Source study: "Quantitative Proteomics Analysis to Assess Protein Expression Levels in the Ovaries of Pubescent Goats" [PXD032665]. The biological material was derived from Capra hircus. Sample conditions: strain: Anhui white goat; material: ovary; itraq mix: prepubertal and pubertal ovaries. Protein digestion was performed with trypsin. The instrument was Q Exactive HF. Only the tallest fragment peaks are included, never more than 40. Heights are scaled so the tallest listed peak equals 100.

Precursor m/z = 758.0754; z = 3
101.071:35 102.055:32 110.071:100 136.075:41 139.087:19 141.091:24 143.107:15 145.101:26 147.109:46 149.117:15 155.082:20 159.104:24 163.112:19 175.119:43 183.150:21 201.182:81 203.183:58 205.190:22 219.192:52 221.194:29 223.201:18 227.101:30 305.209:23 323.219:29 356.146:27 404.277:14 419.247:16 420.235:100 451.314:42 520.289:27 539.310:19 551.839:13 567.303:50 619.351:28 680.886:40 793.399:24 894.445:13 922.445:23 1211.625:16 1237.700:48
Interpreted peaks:
imm. E: 102.055
y1: 175.119
intact tag: 305.209
int(PEE): 356.146
b1: 420.235
y4: 520.289
a2: 539.310
b2: 567.303
y8^2: 619.351
b4: 793.399
a5: 894.445
b5: 922.445
y8: 1237.700
Possible peptides: {"(itraq8)-DFPEELPGMK(itraq8)PFTR": "99%"}
Modifications: an iTRAQ 8-plex tag on the N-terminus and an iTRAQ 8-plex tag on K10; Elemental formula: C90[13C]14H162N24[15N]2O28S; Precursor error: -6.1 ppm; Matched intensity: 35%; Backbone bonds with an ion: 7 of 13; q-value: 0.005